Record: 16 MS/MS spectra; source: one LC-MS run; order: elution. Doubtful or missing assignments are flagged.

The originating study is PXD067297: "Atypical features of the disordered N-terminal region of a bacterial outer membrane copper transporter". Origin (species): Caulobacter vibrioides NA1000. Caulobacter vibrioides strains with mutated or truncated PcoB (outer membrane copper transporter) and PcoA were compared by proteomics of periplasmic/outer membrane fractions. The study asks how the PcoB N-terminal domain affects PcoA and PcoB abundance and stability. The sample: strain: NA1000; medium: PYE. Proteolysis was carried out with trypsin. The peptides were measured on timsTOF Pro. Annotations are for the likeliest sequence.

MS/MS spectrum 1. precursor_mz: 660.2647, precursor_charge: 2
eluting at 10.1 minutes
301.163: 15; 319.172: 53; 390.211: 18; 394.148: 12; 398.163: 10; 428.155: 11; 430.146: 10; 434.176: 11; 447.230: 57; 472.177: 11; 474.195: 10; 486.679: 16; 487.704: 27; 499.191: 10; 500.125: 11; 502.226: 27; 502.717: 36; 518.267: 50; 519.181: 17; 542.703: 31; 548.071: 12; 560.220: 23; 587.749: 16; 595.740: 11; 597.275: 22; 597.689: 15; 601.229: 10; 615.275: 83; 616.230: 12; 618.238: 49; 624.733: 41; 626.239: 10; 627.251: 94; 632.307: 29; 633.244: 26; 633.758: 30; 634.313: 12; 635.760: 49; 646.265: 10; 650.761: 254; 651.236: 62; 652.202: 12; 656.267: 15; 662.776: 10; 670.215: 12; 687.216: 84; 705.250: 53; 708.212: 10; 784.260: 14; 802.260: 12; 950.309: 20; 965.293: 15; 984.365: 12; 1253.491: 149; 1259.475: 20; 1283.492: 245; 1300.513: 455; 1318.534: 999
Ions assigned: none made
Candidates, best first: unknown

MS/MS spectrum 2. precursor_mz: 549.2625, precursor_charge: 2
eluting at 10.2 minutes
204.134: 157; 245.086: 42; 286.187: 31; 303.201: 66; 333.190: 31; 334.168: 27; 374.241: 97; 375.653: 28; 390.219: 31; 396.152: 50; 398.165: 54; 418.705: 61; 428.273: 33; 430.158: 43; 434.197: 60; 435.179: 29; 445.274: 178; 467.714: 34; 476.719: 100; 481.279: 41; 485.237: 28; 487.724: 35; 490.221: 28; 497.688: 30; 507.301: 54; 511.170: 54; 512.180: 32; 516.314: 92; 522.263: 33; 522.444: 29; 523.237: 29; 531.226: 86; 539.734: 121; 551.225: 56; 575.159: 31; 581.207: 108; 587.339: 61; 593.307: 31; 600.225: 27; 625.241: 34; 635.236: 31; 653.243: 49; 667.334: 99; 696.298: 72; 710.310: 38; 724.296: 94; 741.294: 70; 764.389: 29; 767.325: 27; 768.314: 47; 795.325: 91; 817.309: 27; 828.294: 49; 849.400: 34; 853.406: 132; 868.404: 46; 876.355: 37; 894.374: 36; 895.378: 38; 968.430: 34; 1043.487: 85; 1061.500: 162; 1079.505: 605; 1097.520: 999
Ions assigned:
ion	m/z
y2 +GK	204.134
y3 +V	303.201
y4 +A	374.241
y5 +A	445.274
y6 +A	516.314
y10++	485.237
b4	396.152
b5 +D	511.170
b7 +AA	653.243
b8 +A	724.296
b9 +A	795.325
b9++	398.165
b10 +V	894.374
y10-NH3++	476.719
b7-H2O	635.236
a9	767.325
precursor	1097.520
b10 13C	895.378
Candidates, best first:
* GADKDAAAAVGK, carrying an aluminium ion in place of three protons (+23.958 Da) at an undetermined site (prob. 0.90)

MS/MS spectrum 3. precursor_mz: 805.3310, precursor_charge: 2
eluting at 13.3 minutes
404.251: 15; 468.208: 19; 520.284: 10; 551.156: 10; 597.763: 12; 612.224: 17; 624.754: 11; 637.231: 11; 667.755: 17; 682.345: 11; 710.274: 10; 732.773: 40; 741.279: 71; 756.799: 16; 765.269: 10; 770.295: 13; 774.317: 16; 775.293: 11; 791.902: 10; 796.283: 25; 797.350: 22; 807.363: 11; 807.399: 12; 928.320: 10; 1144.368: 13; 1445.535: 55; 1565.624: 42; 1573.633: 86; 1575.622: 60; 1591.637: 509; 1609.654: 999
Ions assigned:
ion	m/z
y3 +KEK	404.251
y5 +YD	682.345
b8	928.320
b11++ +YDK	667.755
b4-H2O	468.208
b12-H2O	1445.535
precursor	1609.654
Candidates, best first:
* QIEDTTSDYDKEK plus a calcium ion in place of two protons (+37.947 Da), site not determined (prob. 0.40)

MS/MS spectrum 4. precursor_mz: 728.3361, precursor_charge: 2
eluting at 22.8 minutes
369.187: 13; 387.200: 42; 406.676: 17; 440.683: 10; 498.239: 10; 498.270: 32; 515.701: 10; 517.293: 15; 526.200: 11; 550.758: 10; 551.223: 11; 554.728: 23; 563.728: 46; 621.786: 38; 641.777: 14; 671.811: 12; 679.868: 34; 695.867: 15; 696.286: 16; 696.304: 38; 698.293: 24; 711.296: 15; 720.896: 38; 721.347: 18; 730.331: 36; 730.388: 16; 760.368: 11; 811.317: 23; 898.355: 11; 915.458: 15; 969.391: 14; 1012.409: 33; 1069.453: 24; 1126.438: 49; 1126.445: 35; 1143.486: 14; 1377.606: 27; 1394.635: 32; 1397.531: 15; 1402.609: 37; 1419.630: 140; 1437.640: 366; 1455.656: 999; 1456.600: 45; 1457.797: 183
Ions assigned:
ion	m/z
y3 +PDR	387.200
y5 +RE(al)	696.304
y6 +D	811.317
y9 +NAF	1143.486
y10++ +V	621.786
b6	498.270
b8 +FD	760.368
b10 +RE(al)	1069.453
y3-H2O	369.187
y8-NH3	1012.409
y9-NH3	1126.445
y9-NH3++	563.728
precursor	1455.656
Candidates, best first:
* GGVVNAFDREPDR + an aluminium ion in place of three protons (+23.958 Da) (site open) (prob. 0.40)

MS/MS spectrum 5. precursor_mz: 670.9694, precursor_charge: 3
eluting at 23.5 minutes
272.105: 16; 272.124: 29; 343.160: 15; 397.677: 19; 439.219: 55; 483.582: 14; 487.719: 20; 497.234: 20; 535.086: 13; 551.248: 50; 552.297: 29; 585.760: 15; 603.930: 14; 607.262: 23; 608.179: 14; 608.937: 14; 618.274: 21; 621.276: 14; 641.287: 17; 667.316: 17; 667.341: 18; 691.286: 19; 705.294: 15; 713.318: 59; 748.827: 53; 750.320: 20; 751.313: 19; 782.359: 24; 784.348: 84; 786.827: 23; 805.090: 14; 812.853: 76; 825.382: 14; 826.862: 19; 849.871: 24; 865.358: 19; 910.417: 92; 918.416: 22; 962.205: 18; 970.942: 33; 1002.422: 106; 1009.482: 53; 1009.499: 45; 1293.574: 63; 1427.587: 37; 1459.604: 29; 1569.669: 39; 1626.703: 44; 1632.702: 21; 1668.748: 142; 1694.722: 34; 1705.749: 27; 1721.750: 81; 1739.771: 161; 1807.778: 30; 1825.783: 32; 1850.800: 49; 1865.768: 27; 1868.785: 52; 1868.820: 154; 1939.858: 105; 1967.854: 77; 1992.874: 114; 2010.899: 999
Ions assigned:
ion	m/z
y3 +YEK	439.219
y4 +L	552.297
y5 +D	667.341
y6 +D	782.359
y8 +GA	910.417
y9 +V	1009.482
y13++	713.318
y14++ +A	748.827
y15++ +A	784.348
y16 +T	1668.748
y17 +A	1739.771
y18 +E	1868.820
y19 +A	1939.858
b3 +AAE	272.124
b4 +A	343.160
b10	865.358
b11 +H	1002.422
b12++ +V	551.248
b16	1459.604
y17-H2O	1721.750
y18-H2O	1850.800
b6-H2O	497.234
precursor	2010.899
Candidates, best first:
* AAEATAAGAEHVGADDLYEK with a sodium ion in place of a proton (+21.982 Da) (unlocalised) (prob. 0.90)

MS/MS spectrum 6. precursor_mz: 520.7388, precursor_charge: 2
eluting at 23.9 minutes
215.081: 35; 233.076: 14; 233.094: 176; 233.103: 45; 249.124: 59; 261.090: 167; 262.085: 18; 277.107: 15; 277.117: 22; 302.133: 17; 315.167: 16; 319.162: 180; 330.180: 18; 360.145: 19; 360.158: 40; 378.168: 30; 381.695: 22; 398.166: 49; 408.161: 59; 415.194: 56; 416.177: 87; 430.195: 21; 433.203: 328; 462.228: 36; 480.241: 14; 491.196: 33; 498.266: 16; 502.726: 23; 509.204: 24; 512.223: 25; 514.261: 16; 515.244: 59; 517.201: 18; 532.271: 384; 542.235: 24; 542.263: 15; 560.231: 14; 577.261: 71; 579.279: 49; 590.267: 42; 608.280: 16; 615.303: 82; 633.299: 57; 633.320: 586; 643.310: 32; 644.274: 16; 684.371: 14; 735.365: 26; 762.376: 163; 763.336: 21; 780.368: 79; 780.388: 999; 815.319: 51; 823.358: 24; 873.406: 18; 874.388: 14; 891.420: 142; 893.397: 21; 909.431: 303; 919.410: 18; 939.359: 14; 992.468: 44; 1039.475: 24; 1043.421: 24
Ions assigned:
ion	m/z
y3 +N(deam)GK	319.162
y4 +N	433.203
y5 +V	532.271
y6 +T	633.320
y7 +F	780.388
y8 +E	909.431
b2 +ME	261.090
b3 +F	408.161
b4 +T	509.204
b5 +V	608.280
y3-NH3	302.133
y4-H2O	415.194
y4-NH3	416.177
y5-NH3	515.244
y6-H2O	615.303
y7-H2O	762.376
y7-H2O++	381.695
y8-H2O	891.420
b4-H2O	491.196
b5-H2O	590.267
a2	233.094
precursor-NH3++	512.223
internal FT	249.124
internal EF	277.117
internal TVN	315.167
internal EFT-H2O	360.158
internal EFT	378.168
internal TVNN(deam)	430.195
Candidates, best first:
* MEFTVNN(deam)GK (prob. 0.85)

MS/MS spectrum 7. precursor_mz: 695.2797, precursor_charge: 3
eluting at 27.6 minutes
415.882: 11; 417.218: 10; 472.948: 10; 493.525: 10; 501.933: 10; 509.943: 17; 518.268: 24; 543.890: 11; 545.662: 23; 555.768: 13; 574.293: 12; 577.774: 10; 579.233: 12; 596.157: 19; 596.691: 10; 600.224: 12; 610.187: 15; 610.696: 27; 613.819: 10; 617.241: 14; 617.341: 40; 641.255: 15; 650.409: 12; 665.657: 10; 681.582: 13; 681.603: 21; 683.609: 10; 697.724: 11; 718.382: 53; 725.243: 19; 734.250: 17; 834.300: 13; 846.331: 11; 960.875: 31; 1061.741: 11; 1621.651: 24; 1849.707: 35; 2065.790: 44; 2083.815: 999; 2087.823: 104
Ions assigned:
ion	m/z
y4	417.218
y5 +T	518.268
y6 +V	617.341
y7 +T	718.382
y17	1849.707
y17+++	617.241
y18++ +A	960.875
precursor	2083.815
Candidates, best first:
* YADNGSEDAEEFTVTANGR with a potassium ion in place of a proton (+37.956 Da); the site is not settled (prob. 0.40)

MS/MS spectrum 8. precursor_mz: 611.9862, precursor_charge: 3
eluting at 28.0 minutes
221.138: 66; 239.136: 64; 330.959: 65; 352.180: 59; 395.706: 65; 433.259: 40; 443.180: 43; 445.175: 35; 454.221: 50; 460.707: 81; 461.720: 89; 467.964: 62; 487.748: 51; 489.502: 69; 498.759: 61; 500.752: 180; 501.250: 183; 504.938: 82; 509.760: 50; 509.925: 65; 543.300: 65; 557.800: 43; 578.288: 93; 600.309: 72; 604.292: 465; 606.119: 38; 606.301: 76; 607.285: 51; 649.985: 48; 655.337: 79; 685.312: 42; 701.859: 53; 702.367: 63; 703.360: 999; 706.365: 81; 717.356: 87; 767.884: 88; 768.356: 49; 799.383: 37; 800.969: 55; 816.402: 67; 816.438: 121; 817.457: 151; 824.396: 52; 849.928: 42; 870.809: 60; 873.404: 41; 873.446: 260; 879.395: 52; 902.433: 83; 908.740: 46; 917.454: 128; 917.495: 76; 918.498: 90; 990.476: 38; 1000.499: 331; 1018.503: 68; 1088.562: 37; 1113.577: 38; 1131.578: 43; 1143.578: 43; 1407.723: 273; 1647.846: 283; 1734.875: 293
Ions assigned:
ion	m/z
y6	604.292
y7 +V	703.360
y7++	352.180
y8 +I	816.438
y9 +T	917.495
y13++	717.356
y14++ +T	767.884
y15 +I	1647.846
y16 +S	1734.875
b7	816.402
b8 +T	917.454
b9 +T	1018.503
b9++	509.760
b10 +I	1131.578
b13++ +VDG	701.859
b7-NH3	799.383
b9-H2O	1000.499
b9-H2O++	500.752
b9-NH3++	501.250
b10-H2O	1113.577
precursor-NH3+++	606.301
b13++ 13C	702.367
Candidates, best first:
* VSITK(cam)DDTTIVDGVGEK (prob. 0.70)

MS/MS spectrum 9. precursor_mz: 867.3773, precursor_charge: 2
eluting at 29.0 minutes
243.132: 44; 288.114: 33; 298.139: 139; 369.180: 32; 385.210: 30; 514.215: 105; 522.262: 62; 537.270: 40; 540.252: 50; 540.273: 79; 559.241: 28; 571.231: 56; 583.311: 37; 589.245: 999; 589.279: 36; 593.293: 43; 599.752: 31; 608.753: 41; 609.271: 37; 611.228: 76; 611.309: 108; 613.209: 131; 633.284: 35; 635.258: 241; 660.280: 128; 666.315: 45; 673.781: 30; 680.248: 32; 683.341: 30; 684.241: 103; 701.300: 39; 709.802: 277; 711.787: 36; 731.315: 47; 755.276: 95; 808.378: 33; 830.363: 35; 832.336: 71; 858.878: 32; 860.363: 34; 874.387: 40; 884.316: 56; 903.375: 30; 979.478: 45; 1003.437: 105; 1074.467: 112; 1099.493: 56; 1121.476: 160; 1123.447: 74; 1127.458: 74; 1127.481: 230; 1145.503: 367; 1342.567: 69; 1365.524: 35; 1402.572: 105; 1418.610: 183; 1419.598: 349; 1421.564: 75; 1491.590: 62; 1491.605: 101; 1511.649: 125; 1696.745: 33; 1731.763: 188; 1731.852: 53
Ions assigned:
ion	m/z
y6	589.245
y7 +A	660.280
y8 +A	731.315
y9 +E(al)	884.316
y12 +PAA	1123.447
y16	1491.605
b2 +EL	243.132
b5 +APE	540.273
b6 +A	611.309
b10	1003.437
b11 +A	1074.467
b12 +A	1145.503
y6-H2O	571.231
y15-H2O	1402.572
b5-H2O	522.262
b6-H2O	593.293
b12-H2O	1127.481
b16-H2O	1511.649
a6	583.311
precursor-NH3++	858.878
internal APE	298.139
internal PESAE	514.215
Candidates, best first:
* ELAPEAPAAEAAPESAEG with an aluminium ion in place of three protons (+23.958 Da) (unlocalised) (prob. 0.40)

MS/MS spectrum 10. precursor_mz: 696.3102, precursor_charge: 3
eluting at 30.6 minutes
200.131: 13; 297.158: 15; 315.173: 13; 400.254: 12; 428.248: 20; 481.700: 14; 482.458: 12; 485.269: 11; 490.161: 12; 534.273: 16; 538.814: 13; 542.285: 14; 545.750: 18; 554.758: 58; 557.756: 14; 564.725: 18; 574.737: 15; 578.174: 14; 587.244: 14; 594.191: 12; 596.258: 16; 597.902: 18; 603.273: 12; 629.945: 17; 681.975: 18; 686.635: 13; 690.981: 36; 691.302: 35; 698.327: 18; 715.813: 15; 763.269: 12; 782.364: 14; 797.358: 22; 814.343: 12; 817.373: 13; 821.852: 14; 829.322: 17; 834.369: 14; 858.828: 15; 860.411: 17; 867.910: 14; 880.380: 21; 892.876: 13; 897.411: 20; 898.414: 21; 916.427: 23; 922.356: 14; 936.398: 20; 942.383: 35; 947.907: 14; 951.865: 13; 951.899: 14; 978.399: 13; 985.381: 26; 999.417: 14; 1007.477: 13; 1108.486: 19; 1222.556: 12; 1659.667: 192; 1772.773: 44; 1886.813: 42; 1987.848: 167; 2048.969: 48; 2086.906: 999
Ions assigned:
ion	m/z
y5	534.273
y8 +TDF	897.411
y10 +PN	1108.486
y10++	554.758
y11 +N	1222.556
y16	1659.667
y17 +I	1772.773
y18 +N	1886.813
y19 +T	1987.848
b4	428.248
b5 +G	485.269
b6 +G	542.285
y8-NH3	880.380
y10-H2O++	545.750
y11-NH3++	603.273
b3-H2O	297.158
a4	400.254
y8 13C	898.414
Candidates, best first:
* VTNIGGDGLNPNTDFSQGSR with a potassium ion in place of a proton (+37.956 Da); the site is not settled (prob. 0.90)

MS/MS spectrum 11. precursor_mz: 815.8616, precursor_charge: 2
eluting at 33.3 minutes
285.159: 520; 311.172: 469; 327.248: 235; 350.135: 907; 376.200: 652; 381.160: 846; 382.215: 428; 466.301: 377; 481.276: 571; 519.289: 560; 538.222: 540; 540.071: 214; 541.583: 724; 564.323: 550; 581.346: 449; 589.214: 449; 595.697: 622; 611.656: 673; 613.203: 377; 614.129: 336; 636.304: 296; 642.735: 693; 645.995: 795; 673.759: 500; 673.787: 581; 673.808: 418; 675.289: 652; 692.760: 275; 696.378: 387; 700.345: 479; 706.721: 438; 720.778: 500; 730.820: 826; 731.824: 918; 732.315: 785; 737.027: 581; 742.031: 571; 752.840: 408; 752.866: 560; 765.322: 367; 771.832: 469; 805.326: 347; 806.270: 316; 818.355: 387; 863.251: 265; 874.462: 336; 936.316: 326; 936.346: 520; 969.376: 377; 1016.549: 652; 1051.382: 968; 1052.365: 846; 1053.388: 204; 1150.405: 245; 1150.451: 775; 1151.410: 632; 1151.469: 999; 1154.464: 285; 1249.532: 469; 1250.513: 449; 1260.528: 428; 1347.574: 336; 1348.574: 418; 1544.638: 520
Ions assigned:
ion	m/z
y7	805.326
y8 +M	936.346
y9 +D	1051.382
y10 +V	1150.451
y11 +V	1249.532
y12++ +P	673.787
y13++ +N	730.820
b3 +VAN	285.159
b4 +P	382.215
b5 +V	481.276
Candidates, best first:
* VANPVVDMDGDEMT(-h2o)R (prob. 0.25)
* VANPVVDMD(-h2o)GDEMTR (prob. 0.20)
* VANPVVDMDGD(-h2o)EMTR (prob. 0.20)
* VANPVVDMDGDE(-h2o)MTR (prob. 0.15)
The fragments leave the site open.

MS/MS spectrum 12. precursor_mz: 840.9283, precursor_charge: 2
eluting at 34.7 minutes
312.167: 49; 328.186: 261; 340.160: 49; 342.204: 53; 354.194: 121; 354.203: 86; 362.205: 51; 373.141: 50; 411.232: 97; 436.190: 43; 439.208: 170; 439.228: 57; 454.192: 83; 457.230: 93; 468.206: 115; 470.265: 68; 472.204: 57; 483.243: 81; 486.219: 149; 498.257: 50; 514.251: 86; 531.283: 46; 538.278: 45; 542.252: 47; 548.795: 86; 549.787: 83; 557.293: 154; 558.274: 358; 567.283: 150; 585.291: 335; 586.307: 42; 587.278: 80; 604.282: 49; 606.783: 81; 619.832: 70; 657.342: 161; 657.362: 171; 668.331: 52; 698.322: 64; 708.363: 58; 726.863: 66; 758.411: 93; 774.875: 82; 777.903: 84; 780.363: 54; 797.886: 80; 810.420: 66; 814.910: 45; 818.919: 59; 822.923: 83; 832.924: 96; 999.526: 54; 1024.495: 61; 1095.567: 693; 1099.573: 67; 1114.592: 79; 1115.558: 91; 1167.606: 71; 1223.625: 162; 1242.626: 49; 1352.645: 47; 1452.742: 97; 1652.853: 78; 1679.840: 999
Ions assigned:
ion	m/z
y9	999.526
y10++ +P	548.795
y11 +A	1167.606
y14 +VEG	1452.742
y14++	726.863
b3 +DLV	328.186
b4 +E	457.230
b5 +G	514.251
b6 +A	585.291
y5-NH3	542.252
y13-H2O++	668.331
b6-H2O	567.283
a6	557.293
Candidates, best first:
* DLVEGAPQNVVEN(-nh3)VSK (prob. 0.20)
* DLVEGAPQN(-nh3)VVENVSK (prob. 0.15)
The fragments leave the site open.

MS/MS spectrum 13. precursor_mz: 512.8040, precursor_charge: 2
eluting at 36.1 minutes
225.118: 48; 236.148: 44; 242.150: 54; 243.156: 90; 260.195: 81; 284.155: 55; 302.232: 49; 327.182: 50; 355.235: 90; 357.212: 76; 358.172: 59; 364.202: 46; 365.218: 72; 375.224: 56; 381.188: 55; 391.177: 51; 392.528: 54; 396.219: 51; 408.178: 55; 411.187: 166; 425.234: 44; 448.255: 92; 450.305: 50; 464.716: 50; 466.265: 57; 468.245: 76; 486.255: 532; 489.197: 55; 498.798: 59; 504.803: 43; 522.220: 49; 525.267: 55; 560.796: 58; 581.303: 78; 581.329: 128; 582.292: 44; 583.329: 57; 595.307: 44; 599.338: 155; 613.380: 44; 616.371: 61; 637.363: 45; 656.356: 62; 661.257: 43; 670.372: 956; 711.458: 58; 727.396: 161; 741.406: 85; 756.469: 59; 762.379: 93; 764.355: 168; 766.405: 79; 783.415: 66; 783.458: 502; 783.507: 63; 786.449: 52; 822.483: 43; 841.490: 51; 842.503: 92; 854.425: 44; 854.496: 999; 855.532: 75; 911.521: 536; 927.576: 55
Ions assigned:
ion	m/z
y2 +IK	260.195
y3 +D	375.224
y4 +E(-h2o)	486.255
y5 +I	599.338
y6 +A	670.372
y7 +I	783.458
y8 +A	854.496
b3 +AVA	242.150
b4 +I	355.235
y3-H2O	357.212
y4-H2O	468.245
y5-H2O	581.329
y6-NH3++	327.182
internal AIE(-h2o)D	411.187
Candidates, best first:
* AVAIAIE(-h2o)DIK (prob. 0.50)
* AVAIAIED(-h2o)IK (prob. 0.40)
The fragments leave the site open.

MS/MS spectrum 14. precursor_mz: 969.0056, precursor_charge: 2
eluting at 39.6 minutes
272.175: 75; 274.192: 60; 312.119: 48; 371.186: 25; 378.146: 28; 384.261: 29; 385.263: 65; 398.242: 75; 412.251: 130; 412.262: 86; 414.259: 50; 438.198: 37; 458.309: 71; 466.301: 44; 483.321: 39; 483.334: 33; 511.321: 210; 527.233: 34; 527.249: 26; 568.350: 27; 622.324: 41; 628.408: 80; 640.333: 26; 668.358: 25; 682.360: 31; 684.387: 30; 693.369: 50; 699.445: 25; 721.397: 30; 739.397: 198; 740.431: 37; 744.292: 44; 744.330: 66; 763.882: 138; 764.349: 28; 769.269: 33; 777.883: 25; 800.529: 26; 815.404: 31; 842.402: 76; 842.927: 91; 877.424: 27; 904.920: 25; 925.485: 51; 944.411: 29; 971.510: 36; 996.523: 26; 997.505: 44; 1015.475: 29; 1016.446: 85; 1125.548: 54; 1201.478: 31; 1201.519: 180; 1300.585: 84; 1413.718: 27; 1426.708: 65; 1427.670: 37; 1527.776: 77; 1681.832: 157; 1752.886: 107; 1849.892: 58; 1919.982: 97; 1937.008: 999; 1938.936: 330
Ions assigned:
ion	m/z
y2 +VR	274.192
y4 +AI	458.309
y6 +GI	628.408
y7 +A	699.445
y14	1426.708
y17 +GVV	1681.832
y18 +A	1752.886
b5	412.251
b6 +V	511.321
b7 +G	568.350
a5	384.261
precursor	1937.008
Candidates, best first:
* ALAGVVGDNDDQT(-h2o)AGIAIVR (prob. 0.10)
* ALAGVVGDNDD(-h2o)QTAGIAIVR (prob. 0.10)
* ALAGVVGDND(-h2o)DQTAGIAIVR (prob. 0.10)
* ALAGVVGD(-h2o)NDDQTAGIAIVR (prob. 0.10)
The fragments leave the site open.

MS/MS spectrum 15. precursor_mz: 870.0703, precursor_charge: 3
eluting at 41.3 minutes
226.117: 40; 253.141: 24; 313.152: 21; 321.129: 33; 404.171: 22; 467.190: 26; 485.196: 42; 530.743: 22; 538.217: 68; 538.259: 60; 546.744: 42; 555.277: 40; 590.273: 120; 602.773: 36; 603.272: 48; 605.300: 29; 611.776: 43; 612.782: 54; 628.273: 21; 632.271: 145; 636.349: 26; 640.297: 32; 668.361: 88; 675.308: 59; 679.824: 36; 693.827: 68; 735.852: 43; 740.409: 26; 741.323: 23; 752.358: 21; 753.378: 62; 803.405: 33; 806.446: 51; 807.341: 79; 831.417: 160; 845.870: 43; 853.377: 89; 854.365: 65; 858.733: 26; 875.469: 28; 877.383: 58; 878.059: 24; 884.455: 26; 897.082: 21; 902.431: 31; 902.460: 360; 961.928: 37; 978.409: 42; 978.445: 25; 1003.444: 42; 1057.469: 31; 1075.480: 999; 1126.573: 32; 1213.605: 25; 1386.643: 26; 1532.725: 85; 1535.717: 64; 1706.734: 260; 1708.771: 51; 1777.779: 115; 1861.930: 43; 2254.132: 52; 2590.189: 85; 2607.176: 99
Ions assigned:
ion	m/z
y5	590.273
y8 +ATD	877.383
y9 +T	978.445
y10 +P	1075.480
y11++ +F	611.776
y12++ +G	640.297
y14++ +SN(deam)	741.323
y16 +PQ	1706.734
y17 +A	1777.779
b6	555.277
b7 +L	668.361
b8 +Y	831.417
b9 +A	902.460
b14	1386.643
y10-H2O	1057.469
y11-H2O++	602.773
y11-NH3++	603.272
y18-H2O++	961.928
b9-H2O	884.455
internal PQ	226.117
internal PQS	313.152
internal PQSN(deam)G	485.196
internal PQSN(deam)GF	632.271
Candidates, best first:
* APSIGELYAPQSN(deam)GFPTATDPC(cam)SAR (prob. 0.80)
* APSIGELYAPQ(deam)SNGFPTATDPC(cam)SAR (prob. 0.05)
The fragments leave the site open.

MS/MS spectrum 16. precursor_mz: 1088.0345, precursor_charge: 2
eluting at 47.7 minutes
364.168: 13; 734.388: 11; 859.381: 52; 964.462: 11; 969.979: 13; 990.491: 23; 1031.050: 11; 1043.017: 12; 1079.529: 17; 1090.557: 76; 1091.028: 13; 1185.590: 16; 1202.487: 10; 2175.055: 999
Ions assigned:
ion	m/z
y3 +GC(cam)K	364.168
y7	734.388
y11	990.491
b9	859.381
b13	1185.590
precursor-NH3++	1079.529
Candidates, best first:
* NDQ(deam)GTGTAIGAVVGAGAGSLIGC(cam)K (prob. 0.25)
* N(deam)DQGTGTAIGAVVGAGAGSLIGC(cam)K (prob. 0.25)
The fragments leave the site open.